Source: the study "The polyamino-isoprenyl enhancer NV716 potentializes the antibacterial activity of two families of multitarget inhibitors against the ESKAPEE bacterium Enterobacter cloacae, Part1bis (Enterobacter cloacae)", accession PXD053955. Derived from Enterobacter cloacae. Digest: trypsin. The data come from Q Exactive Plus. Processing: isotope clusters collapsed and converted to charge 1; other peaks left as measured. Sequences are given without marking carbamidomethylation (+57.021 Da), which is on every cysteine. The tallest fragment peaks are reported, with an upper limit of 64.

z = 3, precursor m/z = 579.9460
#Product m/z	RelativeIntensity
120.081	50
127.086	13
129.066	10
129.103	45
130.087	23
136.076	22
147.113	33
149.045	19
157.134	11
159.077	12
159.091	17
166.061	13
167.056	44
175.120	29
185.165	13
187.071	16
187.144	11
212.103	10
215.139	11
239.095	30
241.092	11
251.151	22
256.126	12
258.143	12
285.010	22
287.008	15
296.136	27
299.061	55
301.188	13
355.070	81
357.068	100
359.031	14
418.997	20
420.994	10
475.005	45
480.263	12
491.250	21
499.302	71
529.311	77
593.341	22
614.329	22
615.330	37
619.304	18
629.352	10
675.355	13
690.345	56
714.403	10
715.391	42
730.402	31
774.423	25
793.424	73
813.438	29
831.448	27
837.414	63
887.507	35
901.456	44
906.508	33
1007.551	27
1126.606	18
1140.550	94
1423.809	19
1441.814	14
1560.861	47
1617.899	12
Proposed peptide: VNQASCQLFAQSQEK, probability 0.90
Chemical formula: C72H116N22O26S; Calculated monoisotopic mass: 1736.8152 Da; Error: +0.6 ppm; Intensity explained: 17%; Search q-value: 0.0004; Source protein: HTH-type transcriptional regulatory protein TyrR (tyrR, A0A7H8UGM9); Organism: Enterobacter cloacae; Neutral mass: 1736.816 Da
Fragment ions:
147.113 y(1)
491.250 y(4)
619.304 y(5)
690.345 y(6)
837.414 y(7)
129.103 y(1)-18
130.087 y(1)-17
258.143 y(2)-18
120.081 immonium F